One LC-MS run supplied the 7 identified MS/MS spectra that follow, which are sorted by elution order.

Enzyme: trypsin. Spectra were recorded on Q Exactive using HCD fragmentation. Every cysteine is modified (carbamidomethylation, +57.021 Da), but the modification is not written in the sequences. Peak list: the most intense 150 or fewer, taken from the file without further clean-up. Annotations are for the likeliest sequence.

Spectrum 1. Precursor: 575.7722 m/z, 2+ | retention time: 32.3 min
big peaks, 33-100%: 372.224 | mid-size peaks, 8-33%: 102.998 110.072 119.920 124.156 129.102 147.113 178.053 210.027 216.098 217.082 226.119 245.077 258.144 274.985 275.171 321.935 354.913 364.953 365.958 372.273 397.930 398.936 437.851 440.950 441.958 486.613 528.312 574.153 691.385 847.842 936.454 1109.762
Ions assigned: 147.113 y1 +K; 275.171 y2 +Q; 372.224 y3 +P; 528.312 y5 +GV; 245.077 b2 +DE; 129.102 y1-H2O; 258.144 y2-NH3; 217.082 a2
Candidates, best first:
#1 DETNYGVPQK, 0.99
Elemental formula: C49H75N13O19
Bonds covered: 5 of 9

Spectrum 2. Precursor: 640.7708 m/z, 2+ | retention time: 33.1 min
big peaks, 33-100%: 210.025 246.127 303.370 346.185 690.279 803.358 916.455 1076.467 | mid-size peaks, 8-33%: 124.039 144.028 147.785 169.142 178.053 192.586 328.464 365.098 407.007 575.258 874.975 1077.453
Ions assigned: 346.185 y3 +GNR; 575.258 y5 +ND; 690.279 y6 +D; 803.358 y7 +L; 916.455 y8 +I; 1076.467 y9 +C; 365.098 b3 +GM[Oxidation]C
Candidates, best first:
#1 GM[Oxidation]CILDNDGNR, 0.99
Elemental formula: C48H81N17O20S2
Bonds covered: 6 of 10

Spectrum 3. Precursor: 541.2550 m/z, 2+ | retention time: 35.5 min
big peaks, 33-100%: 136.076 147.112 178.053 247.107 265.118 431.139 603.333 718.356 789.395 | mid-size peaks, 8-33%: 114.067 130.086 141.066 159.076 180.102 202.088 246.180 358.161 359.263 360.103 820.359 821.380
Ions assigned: 147.112 y1 +K; 246.180 y2 +V; 359.263 y3 +I; 603.333 y5 +DE; 718.356 y6 +D; 789.395 y7 +A; 130.086 y1-NH3; 265.118 a2; 358.161 int DEI; 360.103 int DDE; 431.139 int ADDE; 136.076 imm(Y)
Candidates, best first:
#1 EYADDEIVK, 0.99
Elemental formula: C47H72N10O19
Bonds covered: 6 of 8

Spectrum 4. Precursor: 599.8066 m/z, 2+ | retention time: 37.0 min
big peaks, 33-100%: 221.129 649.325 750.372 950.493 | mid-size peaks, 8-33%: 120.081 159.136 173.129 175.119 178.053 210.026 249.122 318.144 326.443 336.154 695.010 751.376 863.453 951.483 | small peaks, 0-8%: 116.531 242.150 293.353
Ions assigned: 175.119 y1 +R; 649.325 y6; 750.372 y7 +T; 863.453 y8 +L; 950.493 y9 +S; 249.122 b2 +TF; 336.154 b3 +S; 318.144 b3-H2O; 221.129 a2; 120.081 imm(F); 751.376 y7 isotope
Candidates, best first:
#1 TFSLTSSQTAR, 0.99
Elemental formula: C50H83N15O19
Bonds covered: 5 of 10

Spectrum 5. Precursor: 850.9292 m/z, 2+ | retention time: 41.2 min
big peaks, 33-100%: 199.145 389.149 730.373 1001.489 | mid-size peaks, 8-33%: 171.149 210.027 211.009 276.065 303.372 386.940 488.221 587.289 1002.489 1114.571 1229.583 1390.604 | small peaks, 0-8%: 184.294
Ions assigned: 730.373 y7; 1001.489 y10 +PSS; 1114.571 y11 +L; 1229.583 y12 +D; 199.145 b2 +VV; 587.289 b5 +ICD; 171.149 a2; 276.065 int CD; 389.149 int ICD; 1002.489 y10 isotope
Candidates, best first:
#1 VVICDLPSSPGQETAK, 0.90
Elemental formula: C72H121N19O26S
Bonds covered: 5 of 15

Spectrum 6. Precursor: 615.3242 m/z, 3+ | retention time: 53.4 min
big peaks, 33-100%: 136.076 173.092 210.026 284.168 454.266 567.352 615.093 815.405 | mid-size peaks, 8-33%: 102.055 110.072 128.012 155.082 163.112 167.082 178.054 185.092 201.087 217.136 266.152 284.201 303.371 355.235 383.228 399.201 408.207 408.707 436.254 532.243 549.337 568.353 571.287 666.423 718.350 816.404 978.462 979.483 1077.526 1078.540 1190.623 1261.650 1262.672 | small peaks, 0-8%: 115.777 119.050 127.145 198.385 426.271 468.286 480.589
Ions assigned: 284.168 y2 +HK; 399.201 y3 +D; 571.287 y5 +TA; 718.350 y6 +F; 815.405 y7 +P; 408.207 y7 2+; 978.462 y8 +Y; 1077.526 y9 +V; 1190.623 y10 +I; 1261.650 y11 +A; 201.087 b2 +AE; 173.092 a2; 167.082 int PS-H2O; 185.092 int PS; 383.228 int PSVV; 454.266 int PSVVA; 532.243 int PFTAD; 567.352 int PSVVAI; 102.055 imm(E); 110.072 imm(H); 136.076 imm(Y); 408.707 y7 2+ isotope; 568.353 int PSVVAI isotope; 816.404 y7 isotope
Candidates, best first:
#1 AEPSVVAIVYPFTADHK, 0.99
Elemental formula: C86H130N20O25
Bonds covered: 10 of 16

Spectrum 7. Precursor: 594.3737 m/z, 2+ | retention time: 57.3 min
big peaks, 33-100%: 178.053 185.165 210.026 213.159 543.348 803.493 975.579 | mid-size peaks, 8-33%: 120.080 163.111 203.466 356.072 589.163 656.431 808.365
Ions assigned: 543.348 y5; 656.431 y6 +L; 803.493 y7 +F; 975.579 y9 +TA; 213.159 b2 +LV; 185.165 a2; 120.080 imm(F)
Candidates, best first:
#1 LVTAFLPLVSK, 0.90
Elemental formula: C58H98N12O14
Bonds covered: 4 of 10